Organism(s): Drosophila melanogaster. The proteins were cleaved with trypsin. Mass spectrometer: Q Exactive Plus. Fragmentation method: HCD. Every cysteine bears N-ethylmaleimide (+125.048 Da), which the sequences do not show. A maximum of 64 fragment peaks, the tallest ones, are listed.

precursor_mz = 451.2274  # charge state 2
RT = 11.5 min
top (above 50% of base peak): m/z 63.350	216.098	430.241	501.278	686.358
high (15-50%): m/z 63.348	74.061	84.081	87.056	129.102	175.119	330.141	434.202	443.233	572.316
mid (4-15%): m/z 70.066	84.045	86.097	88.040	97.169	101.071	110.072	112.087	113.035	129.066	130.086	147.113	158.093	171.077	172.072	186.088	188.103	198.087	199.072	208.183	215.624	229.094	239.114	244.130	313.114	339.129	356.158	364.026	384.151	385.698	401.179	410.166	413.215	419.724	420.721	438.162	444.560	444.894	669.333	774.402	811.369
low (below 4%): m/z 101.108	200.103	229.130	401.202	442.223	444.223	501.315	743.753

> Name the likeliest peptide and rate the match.
TNNAAPASR
Estimated confidence: very strong

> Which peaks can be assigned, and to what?
70.066 [imm. P], 74.061 [a1], 87.056 [imm. N], 112.087 [imm. R-NH3], 158.093 [y1-NH3], 175.119 [y1], 186.088 [int. NA], 188.103 [a2], 198.087 [b2-H2O], 199.072 [b2-NH3], 215.624 [y4 2+], 216.098 [b2], 229.094 [int. NN], 313.114 [b3-NH3], 330.141 [b3], 384.151 [b4-NH3], 401.179 [b4], 413.215 [y4-NH3], 430.241 [y4], 442.223 [precursor-H2O 2+], 501.278 [y5], 572.316 [y6], 669.333 [y7-NH3], 686.358 [y7]